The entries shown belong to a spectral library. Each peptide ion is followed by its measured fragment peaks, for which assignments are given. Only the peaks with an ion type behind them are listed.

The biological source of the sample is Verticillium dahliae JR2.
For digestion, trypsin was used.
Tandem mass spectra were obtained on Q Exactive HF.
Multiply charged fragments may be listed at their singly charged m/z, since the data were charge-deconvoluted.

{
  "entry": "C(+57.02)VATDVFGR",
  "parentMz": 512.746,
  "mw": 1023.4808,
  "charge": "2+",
  "mz_array": [72.082, 112.087, 120.081, 133.043, 158.093, 175.119, 232.112, 232.139, 260.107, 288.119, 331.145, 362.183, 379.207, 387.186, 478.278, 593.304, 694.349, 747.379, 748.369, 765.390, 864.457],
  "intensity_array": [9.61, 1.34, 3.43, 14.43, 1.63, 9.12, 100.00, 3.20, 23.27, 1.76, 8.08, 4.70, 6.82, 1.41, 20.29, 8.70, 19.18, 2.06, 1.52, 69.04, 2.47],
  "assignment": ["imm. V", "imm. R-17", "imm. F", "a1", "y1-17", "y1", "a2", "y2", "b2", "internal ATD", "b3", "y3-17", "y3", "internal VATD", "y4", "y5", "y6", "y7-18", "y7-17", "y7", "y8"]
}
Confidence: 0.99

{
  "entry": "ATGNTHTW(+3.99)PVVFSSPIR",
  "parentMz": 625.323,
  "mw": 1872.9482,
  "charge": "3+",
  "mz_array": [145.098, 159.091, 169.134, 173.093, 175.119, 183.150, 197.128, 211.145, 239.115, 288.203, 296.197, 368.228, 385.255, 410.178, 437.201, 455.266, 472.290, 526.246, 535.263, 559.320, 582.267, 665.296, 683.302, 706.388, 805.458, 855.376, 873.384, 904.521, 952.432, 970.442, 1001.578, 1069.509],
  "intensity_array": [12.99, 5.47, 34.16, 16.67, 16.26, 8.73, 12.13, 5.93, 1.96, 2.15, 2.28, 13.39, 9.40, 3.08, 11.16, 2.63, 18.16, 1.99, 3.45, 51.71, 3.87, 2.93, 12.04, 96.48, 100.00, 11.61, 29.37, 5.98, 5.82, 9.47, 31.10, 10.97],
  "assignment": ["a2", "imm. W", "internal PV-28", "b2", "y1", "internal PI-28", "internal PV", "internal PI", "internal TH", "y2", "internal PVV", "y3-17", "y3", "internal GNTH", "b8(2+)", "y4-17", "y4", "b10-18(2+)", "b10(2+)", "y5", "b6", "b7-18", "b7", "y6", "y7", "b8-18", "b8", "y8", "b9-18", "b9", "y9", "b10"]
}
Confidence: 0.90

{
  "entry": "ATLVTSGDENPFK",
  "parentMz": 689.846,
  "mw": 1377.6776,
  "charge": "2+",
  "mz_array": [102.055, 120.081, 129.102, 130.086, 145.097, 147.113, 155.081, 173.092, 173.129, 183.113, 185.165, 187.144, 189.087, 197.128, 201.123, 213.160, 215.139, 217.133, 244.092, 245.129, 268.166, 286.176, 294.181, 296.197, 314.206, 357.250, 373.223, 385.244, 391.234, 486.290, 488.252, 497.728, 505.279, 594.797, 616.306, 634.319, 749.349, 806.367, 893.401, 976.430, 994.449, 1075.509, 1093.516, 1206.593],
  "intensity_array": [2.04, 14.62, 12.01, 5.27, 7.72, 8.75, 7.34, 14.47, 3.54, 2.03, 16.50, 4.23, 2.24, 3.04, 7.42, 8.92, 6.26, 2.83, 1.21, 3.05, 100.00, 20.96, 3.30, 3.23, 5.15, 10.36, 2.35, 5.69, 34.86, 2.25, 3.37, 1.20, 10.88, 2.38, 1.92, 12.94, 4.38, 20.07, 33.89, 5.30, 93.55, 2.82, 32.13, 5.88],
  "assignment": ["imm. E", "imm. F", "y1-18", "y1-17", "a2", "y1", "b2-18", "b2", "internal VT-28", "internal VT-18", "internal LV-28", "internal TL-28", "internal TS", "internal TL-18", "internal VT", "internal LV", "internal TL", "internal PF-28", "internal EN", "internal PF", "b3-18", "b3", "y2", "internal TLV-18", "internal TLV", "a4", "y3-18", "b4", "y3", "b5", "y4-17", "y9(2+)", "y4", "y11-18(2+)", "y5-18", "y5", "y6", "y7", "y8", "y9-18", "y9", "y10-18", "y10", "y11"]
}
Confidence: 0.99

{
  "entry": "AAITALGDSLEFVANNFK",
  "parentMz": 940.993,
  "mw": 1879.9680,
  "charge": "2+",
  "mz_array": [130.087, 143.081, 145.097, 147.112, 155.082, 157.134, 171.112, 173.092, 185.128, 186.087, 187.144, 197.129, 201.123, 215.139, 242.150, 256.166, 268.165, 286.139, 286.175, 294.182, 339.203, 357.214, 391.197, 400.257, 408.224, 410.240, 428.250, 505.240, 513.339, 522.267, 541.335, 576.279, 593.304, 675.343, 692.373, 713.379, 782.397, 822.407, 839.440, 968.483, 1081.576, 1151.580, 1168.599, 1283.625, 1322.631, 1340.647, 1436.701, 1453.730, 1524.774, 1625.826],
  "intensity_array": [2.67, 5.51, 3.59, 3.29, 1.68, 5.73, 1.65, 10.74, 4.69, 1.61, 2.82, 10.47, 2.79, 12.02, 12.27, 18.62, 16.77, 5.15, 18.66, 14.59, 31.98, 29.54, 3.59, 15.14, 14.67, 51.42, 47.53, 8.15, 4.51, 30.66, 11.33, 8.75, 63.33, 3.38, 24.48, 1.54, 2.24, 4.44, 29.13, 28.17, 7.32, 1.56, 21.47, 18.20, 10.16, 100.00, 3.67, 36.38, 11.02, 11.30],
  "assignment": ["y1-17", "b2", "internal TA-28", "y1", "internal TA-18", "internal AI-28", "internal LG", "internal TA", "internal AI", "internal AN", "internal IT-28", "internal IT-18", "internal SL", "internal IT", "internal ALG", "b3", "internal AIT-18", "internal LGD", "internal AIT", "y2", "b4-18", "b4", "y3-17", "a5", "y3", "b5-18", "b5", "y4-17", "a6", "y4", "b6", "y5-17", "y5", "y6-17", "y6", "b8", "b9-18", "y7-17", "y7", "y8", "y9", "y10-17", "y10", "y11", "y12-18", "y12", "y13-17", "y13", "y14", "y15"]
}
Confidence: 0.99

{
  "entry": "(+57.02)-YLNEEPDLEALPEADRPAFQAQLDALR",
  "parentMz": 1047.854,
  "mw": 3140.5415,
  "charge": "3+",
  "mz_array": [244.093, 306.181, 334.176, 355.124, 359.239, 373.135, 448.219, 526.251, 577.262, 639.338, 689.279, 706.304, 1170.114, 1229.668, 1338.674, 1339.158, 1385.764, 1780.892, 1797.926, 1911.007, 1982.044, 2111.085, 2224.170, 2418.222, 2436.256, 2547.277, 2565.295, 2694.339, 2791.361, 2808.379, 2921.467],
  "intensity_array": [3.26, 31.13, 7.28, 2.10, 9.03, 6.87, 6.55, 1.43, 6.13, 1.20, 1.97, 4.42, 1.71, 2.23, 2.20, 1.35, 8.34, 2.99, 22.01, 5.29, 11.77, 7.86, 22.44, 3.96, 100.00, 6.45, 16.80, 10.97, 7.18, 45.34, 5.53],
  "assignment": ["internal NE", "a2", "b2", "internal NEE-18", "y3", "internal NEE", "b3", "internal PDLEA", "b4", "internal PDLEAL", "b5-17", "b5", "y21(2+)", "y11", "y24-18(2+)", "y24-17(2+)", "y12", "y16-17", "y16", "y17", "y18", "y19", "y20", "y22-18", "y22", "y23-18", "y23", "y24", "y25-17", "y25", "y26"]
}
Confidence: 0.85